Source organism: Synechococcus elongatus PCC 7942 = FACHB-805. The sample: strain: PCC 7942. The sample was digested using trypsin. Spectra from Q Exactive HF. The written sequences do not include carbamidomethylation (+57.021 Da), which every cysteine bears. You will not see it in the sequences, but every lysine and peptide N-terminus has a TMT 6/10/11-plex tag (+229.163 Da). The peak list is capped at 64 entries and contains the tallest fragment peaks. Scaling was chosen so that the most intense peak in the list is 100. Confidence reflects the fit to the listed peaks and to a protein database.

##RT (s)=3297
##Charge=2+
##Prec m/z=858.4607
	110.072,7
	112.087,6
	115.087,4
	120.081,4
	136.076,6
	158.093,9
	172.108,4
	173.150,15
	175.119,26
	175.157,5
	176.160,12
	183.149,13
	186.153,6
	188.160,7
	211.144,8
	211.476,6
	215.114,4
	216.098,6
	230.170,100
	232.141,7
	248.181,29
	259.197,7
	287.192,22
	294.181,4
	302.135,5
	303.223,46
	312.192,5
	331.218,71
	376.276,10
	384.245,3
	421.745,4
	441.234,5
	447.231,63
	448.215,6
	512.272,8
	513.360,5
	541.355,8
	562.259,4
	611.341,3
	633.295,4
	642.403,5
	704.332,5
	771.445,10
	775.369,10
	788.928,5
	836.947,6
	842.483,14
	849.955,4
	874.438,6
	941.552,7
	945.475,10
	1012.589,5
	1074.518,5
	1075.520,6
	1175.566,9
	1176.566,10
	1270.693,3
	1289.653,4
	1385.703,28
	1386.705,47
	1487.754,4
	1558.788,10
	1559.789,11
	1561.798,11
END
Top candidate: TPLTEAVAAADSQGR
How sure: 99%
Mods: only the fixed ones
Chemical formula: C69[13C]4H123N20[15N]O26
Calculated mass: 1714.9053 Da
Error: +0.9 ppm
Intensity explained: 73%
Backbone bonds with an ion: 12 of 14
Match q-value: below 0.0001
Observed mass: 1714.907 Da
Order not shown by the fragments: P2-L3, S12-Q13
Fragment ions: 175.119 is y1, 232.141 is y2, 447.231 is y4, 562.259 is y5, 633.295 is y6, 704.332 is y7, 775.369 is y8, 874.438 is y9, 945.475 is y10, 1074.518 is y11, 1175.566 is y12, 1385.703 is y14, 331.218 is b1, 541.355 is b3, 642.403 is b4, 771.445 is b5, 842.483 is b6, 941.552 is b7, 1012.589 is b8, 158.093 is y1-NH3, 215.114 is y2-NH3, 303.223 is a1, 513.360 is a3, 849.955 is parent-NH3(2+), 183.149 is int(PL-CO), 211.144 is int(PL), 216.098 is int(SQ), 294.181 is int(PLT-H2O), 302.135 is int(TEA), 312.192 is int(PLT), 441.234 is int(PLTE), 512.272 is int(PLTEA), 611.341 is int(PLTEAV), 112.087 is imm R-NH3, 230.170 is tag ion, 1075.520 is y11 isotope, 1176.566 is y12 isotope, 1386.705 is y14 isotope